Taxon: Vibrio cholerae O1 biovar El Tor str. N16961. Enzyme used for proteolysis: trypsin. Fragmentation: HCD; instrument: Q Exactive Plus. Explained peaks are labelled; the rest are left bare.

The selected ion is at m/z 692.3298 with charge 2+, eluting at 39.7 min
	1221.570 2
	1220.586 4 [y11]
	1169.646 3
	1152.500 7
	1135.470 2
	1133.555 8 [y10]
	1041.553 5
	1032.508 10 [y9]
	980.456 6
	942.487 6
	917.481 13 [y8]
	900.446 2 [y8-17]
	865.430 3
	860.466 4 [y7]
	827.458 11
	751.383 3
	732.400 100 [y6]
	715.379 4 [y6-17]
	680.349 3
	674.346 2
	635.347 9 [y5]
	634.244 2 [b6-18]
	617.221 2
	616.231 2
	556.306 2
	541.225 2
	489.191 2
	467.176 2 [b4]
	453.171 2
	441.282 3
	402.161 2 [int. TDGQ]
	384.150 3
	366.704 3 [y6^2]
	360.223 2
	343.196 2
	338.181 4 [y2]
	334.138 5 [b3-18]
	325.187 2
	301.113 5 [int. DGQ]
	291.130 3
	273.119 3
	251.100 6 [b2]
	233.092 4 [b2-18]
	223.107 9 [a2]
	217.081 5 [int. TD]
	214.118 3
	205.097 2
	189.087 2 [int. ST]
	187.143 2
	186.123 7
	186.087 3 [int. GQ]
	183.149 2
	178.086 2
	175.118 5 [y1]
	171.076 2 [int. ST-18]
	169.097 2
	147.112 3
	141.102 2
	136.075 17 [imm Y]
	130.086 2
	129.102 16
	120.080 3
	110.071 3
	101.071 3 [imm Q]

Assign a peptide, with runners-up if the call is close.
YSTDGQPPTVYR (99%)

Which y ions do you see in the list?
y1, y2, y5, y6, y7, y8, y9, y10 and y11.

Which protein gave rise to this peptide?
Glutamine amidotransferase type-2 domain-containing protein (VC_A0225, Q9KMU4), residues 202 to 213.

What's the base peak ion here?
mz=732.400; ion=y6; description=the last 6 residues (PPTVYR), charge 1+